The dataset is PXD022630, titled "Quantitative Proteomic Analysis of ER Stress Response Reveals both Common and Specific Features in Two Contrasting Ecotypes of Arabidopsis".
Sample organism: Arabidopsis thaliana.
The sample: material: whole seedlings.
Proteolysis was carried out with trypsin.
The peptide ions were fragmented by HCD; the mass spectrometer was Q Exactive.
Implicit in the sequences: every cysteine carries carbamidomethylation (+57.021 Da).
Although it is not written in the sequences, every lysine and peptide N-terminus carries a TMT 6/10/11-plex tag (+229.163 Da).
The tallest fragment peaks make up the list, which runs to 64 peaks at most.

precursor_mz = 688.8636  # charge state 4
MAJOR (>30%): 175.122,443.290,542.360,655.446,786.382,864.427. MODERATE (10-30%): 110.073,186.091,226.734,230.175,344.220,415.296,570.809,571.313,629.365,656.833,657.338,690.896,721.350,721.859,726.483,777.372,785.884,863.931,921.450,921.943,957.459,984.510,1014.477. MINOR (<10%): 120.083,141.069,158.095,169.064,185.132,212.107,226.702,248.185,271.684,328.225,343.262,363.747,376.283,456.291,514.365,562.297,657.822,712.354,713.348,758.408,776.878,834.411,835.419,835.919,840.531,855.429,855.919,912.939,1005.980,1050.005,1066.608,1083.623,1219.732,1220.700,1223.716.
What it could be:
* NVVIANADGVEEGDRPEEGFHIR, confident, 99%
Modified residues: only the fixed ones | Molecular formula: C115[13C]4H187N34[15N]O40 | Theoretical neutral mass: 2751.3779 Da | Error: +17.2 ppm | Share of listed intensity explained: 63% | Precursor neutral mass: 2751.425 Da | Stretches of unproven order: G13-D14, P16-E17, G19-I22
Peak identities: 110.07 is imm. H, 120.08 is imm. F, 158.10 is y1-NH3, 175.12 is y1, 185.13 is internal-IA, 186.09 is internal-AN, 230.18 is cleaved tag, 344.22 is b1, 415.30 is a2, 443.29 is b2, 514.37 is a3, 542.36 is b3, 562.30 is y9-NH3++, 570.81 is y9++, 629.37 is y5, 655.45 is b4, 656.83 is y11++, 657.34 is y11++ 13C, 712.35 is y12-H2O++, 721.35 is y12++, 726.48 is b5, 758.41 is y6, 776.88 is y13-H2O++, 777.37 is y13-NH3++, 785.88 is y13++, 835.42 is y14++, 835.92 is y14++ 13C, 840.53 is b6, 863.93 is y15++, 912.94 is y16-NH3++, 921.45 is y16++, 984.51 is y8, 1083.62 is b9